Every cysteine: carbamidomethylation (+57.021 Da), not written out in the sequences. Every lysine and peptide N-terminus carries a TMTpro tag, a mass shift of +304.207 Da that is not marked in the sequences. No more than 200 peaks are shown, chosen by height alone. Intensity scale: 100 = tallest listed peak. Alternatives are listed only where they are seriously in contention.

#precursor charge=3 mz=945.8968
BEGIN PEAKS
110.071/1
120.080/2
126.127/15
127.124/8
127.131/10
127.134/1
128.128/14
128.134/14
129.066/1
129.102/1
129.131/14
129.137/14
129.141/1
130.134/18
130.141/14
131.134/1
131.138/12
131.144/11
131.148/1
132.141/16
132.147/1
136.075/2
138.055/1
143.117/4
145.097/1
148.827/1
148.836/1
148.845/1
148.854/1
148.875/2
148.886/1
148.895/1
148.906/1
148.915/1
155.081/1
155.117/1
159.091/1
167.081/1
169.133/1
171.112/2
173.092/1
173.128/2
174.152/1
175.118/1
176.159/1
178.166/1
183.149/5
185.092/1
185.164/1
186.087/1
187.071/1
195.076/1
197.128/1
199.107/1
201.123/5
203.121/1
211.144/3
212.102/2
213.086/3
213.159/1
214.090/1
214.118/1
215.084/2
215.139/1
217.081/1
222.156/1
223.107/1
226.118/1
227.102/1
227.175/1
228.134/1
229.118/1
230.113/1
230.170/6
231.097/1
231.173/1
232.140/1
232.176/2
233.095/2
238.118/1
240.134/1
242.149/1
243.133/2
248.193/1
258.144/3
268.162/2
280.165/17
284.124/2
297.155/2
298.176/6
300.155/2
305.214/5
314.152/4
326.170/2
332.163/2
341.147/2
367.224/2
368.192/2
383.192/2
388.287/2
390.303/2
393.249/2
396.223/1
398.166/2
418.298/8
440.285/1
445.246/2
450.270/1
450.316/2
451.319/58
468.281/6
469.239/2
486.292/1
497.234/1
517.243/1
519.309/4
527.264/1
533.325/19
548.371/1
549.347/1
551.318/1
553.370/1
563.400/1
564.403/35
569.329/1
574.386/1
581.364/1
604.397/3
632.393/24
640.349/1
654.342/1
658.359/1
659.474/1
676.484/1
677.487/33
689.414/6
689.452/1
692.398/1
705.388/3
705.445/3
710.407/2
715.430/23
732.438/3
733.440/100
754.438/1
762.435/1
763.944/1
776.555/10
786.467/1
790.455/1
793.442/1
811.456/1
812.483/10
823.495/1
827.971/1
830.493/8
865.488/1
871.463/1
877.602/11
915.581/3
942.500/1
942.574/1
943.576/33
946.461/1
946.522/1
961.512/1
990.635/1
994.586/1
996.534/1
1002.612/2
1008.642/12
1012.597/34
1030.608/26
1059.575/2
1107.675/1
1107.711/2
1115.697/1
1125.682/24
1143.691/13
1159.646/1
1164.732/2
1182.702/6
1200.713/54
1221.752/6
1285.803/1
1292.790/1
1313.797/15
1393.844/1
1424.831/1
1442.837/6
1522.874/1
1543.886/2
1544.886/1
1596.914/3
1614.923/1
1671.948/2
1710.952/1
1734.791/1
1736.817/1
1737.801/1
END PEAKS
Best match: LDVTPLSLGIETAGGVMTVLIK (99%)
Theoretical neutral mass: 2834.6688 Da
Error: -0.1 ppm
Share of listed intensity explained: 87%
Bond coverage: 21 of 21
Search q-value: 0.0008
From protein: Heat shock cognate 71 kDa protein (Hspa8, P63017)
Protein positions: 394-415
Stretches of unproven order: none
Assigned peaks:
126.127: reporter
127.124: reporter
127.131: reporter
127.134: reporter
128.128: reporter
128.134: reporter
129.066: int(AG)
129.131: reporter
129.137: reporter
129.141: reporter
130.134: reporter
130.141: reporter
131.134: reporter
131.138: reporter
131.144: reporter
131.148: reporter
132.141: reporter
132.147: reporter
143.117: int(LG-CO)
145.097: int(TA-CO)
155.081: int(TA-H2O)
171.112: int(LG)
173.092: int(TA)
173.128: int(VT-CO)
183.149: int(PL-CO)
185.164: int(VL-CO)
186.087: int(AGG)
199.107: int(TP)
201.123: int(VT)
211.144: int(PL)
212.102: int(TAG-H2O)
213.086: int(ET-H2O)
213.159: int(VL)
214.090: int(ET-H2O) M+1
214.118: int(GGV)
215.084: int(MT-H2O)
215.139: int(IE-CO)
227.175: int(LI)
230.113: int(TAG)
231.097: int(ET)
233.095: int(MT)
240.134: int(SLG-H2O)
243.133: int(IE)
258.144: int(SLG)
280.165: int(VTP-H2O)
298.176: int(VTP)
300.155: int(GIE)
305.214: intact tag
314.152: int(VMT-H2O)
332.163: int(VMT)
390.303: a1
418.298: b1
445.246: int(MTVL)
451.319: y1
468.281: int(PLSLG)
533.325: b2
564.403: y2
581.364: int(PLSLGI)
604.397: a3
632.393: b3
659.474: y3-H2O
677.487: y3
705.445: a4
715.430: b4-H2O
733.440: b4
776.555: y4
812.483: b5-H2O
830.493: b5
877.602: y5
915.581: a6
943.576: b6
990.635: y6-H2O
994.586: y17-H2O++
1002.612: a7
1008.642: y6
1012.597: b7-H2O
1030.608: b7
1107.711: y7
1115.697: a8
1125.682: b8-H2O
1143.691: b8
1164.732: y8
1182.702: b9-H2O
1200.713: b9
1221.752: y9
1285.803: a10
1292.790: y10
1313.797: b10
1393.844: y11
1424.831: b11-H2O
1442.837: b11
1522.874: y12
1543.886: b12
1544.886: b12 M+1
1596.914: b13-H2O
1614.923: b13
1671.948: b14
1710.952: b15-H2O

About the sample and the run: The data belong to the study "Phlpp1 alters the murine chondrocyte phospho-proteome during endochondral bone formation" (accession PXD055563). The sample comes from Mus musculus. Protease used: trypsin. Instrument of acquisition: Orbitrap Fusion Lumos.